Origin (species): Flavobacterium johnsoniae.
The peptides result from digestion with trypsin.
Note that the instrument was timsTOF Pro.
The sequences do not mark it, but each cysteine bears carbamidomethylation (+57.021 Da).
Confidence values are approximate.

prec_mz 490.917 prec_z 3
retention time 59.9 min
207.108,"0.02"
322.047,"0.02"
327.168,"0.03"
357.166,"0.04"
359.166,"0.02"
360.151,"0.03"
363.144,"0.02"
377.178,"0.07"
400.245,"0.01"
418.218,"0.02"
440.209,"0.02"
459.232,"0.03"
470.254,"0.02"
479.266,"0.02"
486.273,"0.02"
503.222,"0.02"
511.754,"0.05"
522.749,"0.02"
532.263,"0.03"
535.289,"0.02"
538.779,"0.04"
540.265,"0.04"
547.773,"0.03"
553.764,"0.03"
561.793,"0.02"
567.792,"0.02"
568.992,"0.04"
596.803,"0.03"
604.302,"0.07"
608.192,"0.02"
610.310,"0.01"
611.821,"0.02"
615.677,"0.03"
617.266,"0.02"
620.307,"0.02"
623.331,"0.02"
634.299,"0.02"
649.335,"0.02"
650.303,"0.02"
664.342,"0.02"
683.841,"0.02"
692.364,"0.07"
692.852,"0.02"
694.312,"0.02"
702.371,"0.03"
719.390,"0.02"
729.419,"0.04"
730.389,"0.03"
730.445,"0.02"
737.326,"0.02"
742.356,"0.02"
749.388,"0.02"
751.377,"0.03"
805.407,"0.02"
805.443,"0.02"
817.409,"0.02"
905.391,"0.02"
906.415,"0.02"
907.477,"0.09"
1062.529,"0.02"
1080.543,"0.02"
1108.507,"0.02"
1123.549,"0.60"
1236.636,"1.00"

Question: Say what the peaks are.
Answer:
377.178: y3 +SDR
604.302: y5 +NL
751.377: y6 +F
907.477: y7 +R
511.754: y8²⁺ +D
1123.549: y9 +T
1236.636: y10 +I
359.166: y3-H2O
360.151: y3-NH3
553.764: y9-NH3²⁺
610.310: y10-NH3²⁺
683.841: y11-NH3²⁺
538.779: b9-H2O²⁺
418.218: int RFN

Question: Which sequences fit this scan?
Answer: SFITDRFNLSDR (high, 99%)

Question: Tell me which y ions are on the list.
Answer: y3, y5, y6, y7, y8, y9 and y10.

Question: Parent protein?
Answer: TonB-linked outer membrane protein, SusC/RagA family (SAMN05444388_11091, A0A1M5SQC9), residues 872 to 883.

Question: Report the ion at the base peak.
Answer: m/z 1236.636 is y10: the last 10 residues (ITDRFNLSDR), charge 1+.